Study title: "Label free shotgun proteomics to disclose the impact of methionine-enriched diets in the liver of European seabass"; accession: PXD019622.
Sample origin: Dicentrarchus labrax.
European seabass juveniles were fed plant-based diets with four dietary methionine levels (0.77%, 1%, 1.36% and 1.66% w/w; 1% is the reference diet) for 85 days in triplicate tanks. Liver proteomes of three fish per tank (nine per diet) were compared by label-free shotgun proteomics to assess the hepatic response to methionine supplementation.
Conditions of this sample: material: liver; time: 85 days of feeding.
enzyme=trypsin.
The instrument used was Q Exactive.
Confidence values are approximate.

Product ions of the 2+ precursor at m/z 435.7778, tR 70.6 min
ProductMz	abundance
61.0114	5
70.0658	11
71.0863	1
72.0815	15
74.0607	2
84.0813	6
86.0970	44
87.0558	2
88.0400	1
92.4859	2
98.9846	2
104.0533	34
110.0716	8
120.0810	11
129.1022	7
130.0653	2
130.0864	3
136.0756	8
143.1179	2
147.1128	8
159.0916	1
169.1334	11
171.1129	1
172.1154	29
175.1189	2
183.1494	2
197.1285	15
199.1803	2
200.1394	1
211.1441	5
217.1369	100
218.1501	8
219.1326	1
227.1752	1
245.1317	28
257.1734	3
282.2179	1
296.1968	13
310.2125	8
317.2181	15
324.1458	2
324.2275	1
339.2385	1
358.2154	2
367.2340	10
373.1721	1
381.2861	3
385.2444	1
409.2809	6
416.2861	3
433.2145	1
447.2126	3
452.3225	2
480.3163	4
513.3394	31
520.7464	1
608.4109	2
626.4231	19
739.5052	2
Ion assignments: y1 = 147.1128 | y2 = 218.1501 | y3 = 317.2181 | y4 = 416.2861 | y5 = 513.3394 | y5 2+ = 257.1734 | y6 = 626.4231 | y7 = 739.5052 | b2 = 245.1317 | b3 = 358.2154 | y1-H2O = 129.1022 | y1-NH3 = 130.0864 | y2-H2O = 200.1394 | a2 = 217.1369 | int(VA-CO) = 143.1179 | int(PV-CO) = 169.1334 | int(VA) = 171.1129 | int(LP-CO) = 183.1494 | int(PV) = 197.1285 | int(IL-CO) = 199.1803 | int(LP) = 211.1441 | int(IL) = 227.1752 | int(PVV) = 296.1968 | int(LPV) = 310.2125 | int(ILP) = 324.2275 | int(PVVA) = 367.2340 | int(LPVV) = 409.2809 | imm(P) = 70.0658 | imm(V) = 72.0815 | imm(K-NH3) = 84.0813 | imm(L/I) = 86.0970 | imm(M) = 104.0533
Possible peptides:
* MILPVVAK (99%)
Error: +0.2 ppm
Explained intensity: 81%
Bonds covered: 7 of 7
Order not shown by the fragments: none